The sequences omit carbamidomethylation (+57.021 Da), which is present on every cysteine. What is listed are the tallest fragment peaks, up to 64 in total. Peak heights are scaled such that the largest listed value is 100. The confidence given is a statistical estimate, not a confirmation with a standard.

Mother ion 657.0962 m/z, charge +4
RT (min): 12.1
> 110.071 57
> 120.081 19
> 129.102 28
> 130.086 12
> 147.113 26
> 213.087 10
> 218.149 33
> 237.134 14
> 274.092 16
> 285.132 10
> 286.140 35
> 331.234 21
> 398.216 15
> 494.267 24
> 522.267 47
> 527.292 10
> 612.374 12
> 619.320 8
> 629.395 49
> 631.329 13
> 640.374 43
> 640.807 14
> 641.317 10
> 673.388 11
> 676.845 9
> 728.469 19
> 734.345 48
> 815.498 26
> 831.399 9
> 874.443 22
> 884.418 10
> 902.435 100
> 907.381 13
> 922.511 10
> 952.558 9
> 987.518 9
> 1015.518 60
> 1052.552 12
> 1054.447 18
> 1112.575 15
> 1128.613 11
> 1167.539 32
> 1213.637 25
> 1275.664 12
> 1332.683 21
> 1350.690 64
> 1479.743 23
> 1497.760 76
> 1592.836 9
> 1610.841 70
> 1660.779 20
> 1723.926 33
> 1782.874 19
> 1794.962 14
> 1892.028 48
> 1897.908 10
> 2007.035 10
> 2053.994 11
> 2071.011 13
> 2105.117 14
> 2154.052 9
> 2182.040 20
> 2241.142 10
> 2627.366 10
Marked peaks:
* 147.113 = y1
* 218.149 = y2
* 331.234 = y3
* 629.395 = y6
* 728.469 = y7
* 815.498 = y8
* 952.558 = y9
* 1112.575 = y10
* 1213.637 = y11
* 1350.690 = y12
* 1497.760 = y13
* 1610.841 = y14
* 1723.926 = y15
* 1794.962 = y16
* 1892.028 = y17
* 2007.035 = y18
* 1052.552 = y19²⁺
* 2241.142 = y20
* 286.140 = b3
* 522.267 = b5
* 619.320 = b6
* 734.345 = b7
* 831.399 = b8
* 902.435 = b9
* 1015.518 = b10
* 1128.613 = b11
* 1275.664 = b12
* 1897.908 = b17
* 2053.994 = b19
* 2182.040 = b20
* 129.102 = y1-H2O
* 130.086 = y1-NH3
* 612.374 = y6-NH3
* 1332.683 = y12-H2O
* 1479.743 = y13-H2O
* 1592.836 = y14-H2O
* 884.418 = b9-H2O
* 874.443 = a9
* 987.518 = a10
* 2154.052 = a20
* 213.087 = internal PD
* 237.134 = internal VH
* 285.132 = internal FH
* 398.216 = internal LFH
* 110.071 = Imm-H
* 120.081 = Imm-F
First choice: DGLVHPDPAILFHTCHSVGQIIAK
Posterior probability: 99%
Modifications: only the fixed ones; Formula: C118H185N33O33S; Theoretical neutral mass: 2624.3533 Da; Precursor error: +0.9 ppm; Explained intensity: 80%; Backbone bonds with an ion: 21 of 23; Precursor neutral mass: 2624.356 Da; Residues whose order the peaks leave open: D1-L3

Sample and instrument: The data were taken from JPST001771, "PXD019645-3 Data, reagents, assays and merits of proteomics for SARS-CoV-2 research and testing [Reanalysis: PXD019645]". Sample details: material: cells. The peptides come from proteins digested with trypsin. Spectra were acquired on Orbitrap Fusion Lumos.